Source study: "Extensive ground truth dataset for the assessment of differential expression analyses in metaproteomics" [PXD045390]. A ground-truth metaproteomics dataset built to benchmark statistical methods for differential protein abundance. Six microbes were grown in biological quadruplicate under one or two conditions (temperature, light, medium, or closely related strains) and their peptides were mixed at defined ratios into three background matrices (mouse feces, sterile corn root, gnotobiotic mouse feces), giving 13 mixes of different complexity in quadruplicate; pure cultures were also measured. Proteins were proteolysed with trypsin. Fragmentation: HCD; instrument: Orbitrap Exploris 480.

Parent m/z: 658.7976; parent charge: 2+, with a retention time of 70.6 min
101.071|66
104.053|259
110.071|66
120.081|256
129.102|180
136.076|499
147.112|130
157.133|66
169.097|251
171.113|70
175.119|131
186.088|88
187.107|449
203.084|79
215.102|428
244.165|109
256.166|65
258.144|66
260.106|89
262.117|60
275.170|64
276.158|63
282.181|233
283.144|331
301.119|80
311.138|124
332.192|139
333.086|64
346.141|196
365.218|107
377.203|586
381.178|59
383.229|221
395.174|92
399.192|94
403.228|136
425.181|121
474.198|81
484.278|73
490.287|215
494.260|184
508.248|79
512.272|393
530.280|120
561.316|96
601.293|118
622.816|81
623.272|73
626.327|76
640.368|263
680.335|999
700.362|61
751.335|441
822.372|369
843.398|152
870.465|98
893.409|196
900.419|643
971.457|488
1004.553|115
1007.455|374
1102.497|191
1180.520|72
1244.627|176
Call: DVMAGYPGSTYR
How sure: near certain, 99%
Molecular formula: C57H85N15O19S | Cleavages seen: 6 of 11 | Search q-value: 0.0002 | Neutral mass: 1315.581 Da
Assignments: 104.053 [immonium M]; 136.076 [immonium Y]; 175.119 [y1]; 187.107 [a2]; 215.102 [b2]; 260.106 [int. MAG]; 346.141 [b3]; 474.198 [b5]; 508.248 [y4-H2O]; 680.335 [y6]; 843.398 [y7]; 900.419 [y8]; 971.457 [y9]; 1102.497 [y10]
Probably mixed in: YFNAAGADFEGR/2 at m/z 659.30, with 311.138 [b2]; 425.181 [b3]; 751.335 [y7]; 822.372 [y8]; 893.409 [y9]; 1007.455 [y10]